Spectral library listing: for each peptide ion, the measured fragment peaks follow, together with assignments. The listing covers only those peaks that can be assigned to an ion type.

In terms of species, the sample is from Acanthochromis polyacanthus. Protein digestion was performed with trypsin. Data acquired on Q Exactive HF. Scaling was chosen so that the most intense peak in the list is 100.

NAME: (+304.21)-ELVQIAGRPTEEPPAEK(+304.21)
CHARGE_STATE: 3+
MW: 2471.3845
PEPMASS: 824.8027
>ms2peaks
ion at 305.21, 34.2 intact tag
ion at 395.19, 8.4 int. EPPA
ion at 406.26, 9.8 a1
ion at 423.25, 9.2 y5(2+)
ion at 434.25, 100.0 b1
ion at 451.32, 61.4 y1
ion at 519.34, 12.7 a2
ion at 547.34, 58.2 b2
ion at 580.36, 10.2 y2
ion at 618.41, 4.5 a3
ion at 634.37, 18.7 y3-NH3
ion at 646.41, 44.2 b3
ion at 748.45, 13.0 y4
ion at 774.47, 29.1 b4
ion at 814.45, 11.6 b12(2+)
ion at 845.50, 68.4 y5
ion at 887.55, 15.1 b5
ion at 958.57, 8.2 b6
ion at 1301.69, 5.8 y9
ion at 1627.91, 14.5 b12
//
Confidence: confident, 99%

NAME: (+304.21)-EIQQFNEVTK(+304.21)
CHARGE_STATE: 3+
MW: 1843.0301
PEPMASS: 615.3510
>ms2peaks
ion at 101.07, 30.1 imm(Q)
ion at 102.06, 8.8 imm(E)
ion at 305.21, 27.8 intact tag
ion at 406.26, 4.8 a1
ion at 434.25, 74.8 b1
ion at 451.31, 100.0 y1
ion at 519.35, 5.8 a2
ion at 547.34, 33.3 b2
ion at 552.36, 65.4 y2
ion at 647.40, 16.4 a3
ion at 651.43, 6.7 y3
ion at 675.40, 29.6 b3
ion at 803.46, 37.5 b4
ion at 950.51, 4.6 b5
//
Confidence: confident, 99%

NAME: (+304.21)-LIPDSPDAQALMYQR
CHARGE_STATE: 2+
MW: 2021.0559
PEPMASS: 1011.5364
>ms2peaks
ion at 175.12, 7.5 y1
ion at 213.09, 1.4 int. PD
ion at 300.12, 1.3 int. PDS
ion at 303.18, 1.5 y2
ion at 305.21, 13.7 intact tag
ion at 390.30, 12.9 a1
ion at 412.18, 1.1 int. PDAQ
ion at 418.29, 100.0 b1
ion at 449.21, 1.3 y3-NH3
ion at 466.24, 2.2 y3
ion at 503.38, 10.2 a2
ion at 531.38, 38.0 b2
ion at 597.28, 2.4 y4
ion at 710.36, 1.7 y5
ion at 743.46, 3.6 b4
ion at 781.40, 1.6 y6
ion at 909.46, 1.1 y7
ion at 980.50, 16.2 y8
ion at 1042.57, 1.4 b7
ion at 1192.58, 4.9 y10
ion at 1279.61, 17.3 y11
ion at 1394.64, 1.4 y12
ion at 1474.67, 1.3 y13-NH3
ion at 1491.69, 27.9 y13
ion at 1604.77, 5.7 y14
//
Confidence: confident, 99%

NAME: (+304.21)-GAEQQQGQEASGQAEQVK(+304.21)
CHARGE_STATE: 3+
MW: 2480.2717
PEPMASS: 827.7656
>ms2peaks
ion at 101.07, 27.1 imm(Q)
ion at 102.06, 5.7 imm(E)
ion at 145.06, 6.1 int. SG
ion at 186.09, 34.9 int. QG
ion at 201.09, 9.0 int. AE
ion at 240.10, 22.2 int. EQ-H2O
ion at 257.12, 14.7 int. QQ
ion at 258.11, 19.7 int. EQ
ion at 273.12, 12.5 int. SGQ
ion at 297.12, 10.7 int. GQE-H2O
ion at 305.21, 17.6 intact tag
ion at 314.15, 9.2 int. QQG
ion at 315.13, 12.5 int. GQE
ion at 329.15, 16.1 int. AEQ
ion at 344.16, 13.3 int. ASGQ
ion at 362.23, 20.4 b1
ion at 368.16, 7.8 int. EQQ-H2O
ion at 386.17, 8.8 int. EQQ
ion at 405.27, 7.4 a2
ion at 433.27, 36.4 b2
ion at 451.32, 100.0 y1
ion at 550.38, 42.0 y2
ion at 562.31, 46.7 b3
ion at 661.42, 14.9 y3-NH3
ion at 678.44, 19.9 y3
ion at 690.37, 44.5 b4
ion at 807.48, 30.4 y4
ion at 818.43, 53.2 b5
ion at 878.52, 28.4 y5
ion at 946.49, 37.7 b6
ion at 1003.51, 18.8 b7
ion at 1063.60, 13.4 y7
ion at 1131.57, 17.4 b8
ion at 1150.64, 13.3 y8
ion at 1221.67, 7.3 y9
ion at 1260.61, 13.6 b9
ion at 1331.64, 11.3 b10
//
Confidence: confident, 99%